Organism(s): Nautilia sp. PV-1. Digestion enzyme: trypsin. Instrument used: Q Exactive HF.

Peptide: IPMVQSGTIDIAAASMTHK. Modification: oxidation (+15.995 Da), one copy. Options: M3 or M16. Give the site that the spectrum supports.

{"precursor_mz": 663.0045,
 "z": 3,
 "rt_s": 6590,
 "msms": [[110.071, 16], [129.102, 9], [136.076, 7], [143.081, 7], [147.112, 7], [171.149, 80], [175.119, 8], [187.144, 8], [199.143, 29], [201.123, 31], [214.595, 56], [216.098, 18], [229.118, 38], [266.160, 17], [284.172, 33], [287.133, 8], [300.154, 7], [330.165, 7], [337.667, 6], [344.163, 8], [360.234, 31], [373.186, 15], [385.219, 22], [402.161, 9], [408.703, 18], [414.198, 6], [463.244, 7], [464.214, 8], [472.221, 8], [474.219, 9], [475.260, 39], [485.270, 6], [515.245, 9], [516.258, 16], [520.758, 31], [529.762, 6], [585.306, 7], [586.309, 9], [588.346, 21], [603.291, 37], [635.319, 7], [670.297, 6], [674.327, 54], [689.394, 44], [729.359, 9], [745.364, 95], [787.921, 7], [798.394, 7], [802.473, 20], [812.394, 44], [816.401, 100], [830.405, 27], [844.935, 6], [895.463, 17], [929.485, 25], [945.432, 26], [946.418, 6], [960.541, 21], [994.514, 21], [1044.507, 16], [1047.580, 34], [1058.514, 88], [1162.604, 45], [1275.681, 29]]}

M3 fits y7+ at 745.364, y8+ at 816.401 and b10+ at 1058.514; the alternative, M16, fails to. Site = M3; peptide = IPM(ox)VQSGTIDIAAASMTHK.

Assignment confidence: 0.98
Matched peaks:
imm. H	110.071
y1-H2O+	129.102
AA internal	143.081
y1+	147.112
ID-CO internal	201.123
QS internal	216.098
ID internal	229.118
y2-H2O+	266.160
y2+	284.172
DIA internal	300.154
TID internal	330.165
y6++	337.667
PM(ox)V internal	344.163
y7++	373.186
y3+	385.219
y8++	408.703
PM(ox)VQ internal	472.221
y4+	516.258
b5+	585.306
y5+	603.291
y6+	674.327
b7+	729.359
y7+	745.364
y8-H2O+	798.394
b8-H2O+	812.394
y8+	816.401
b8+	830.405
y9+	929.485
b10-CH4SO+	994.514
y10+	1044.507
b10+	1058.514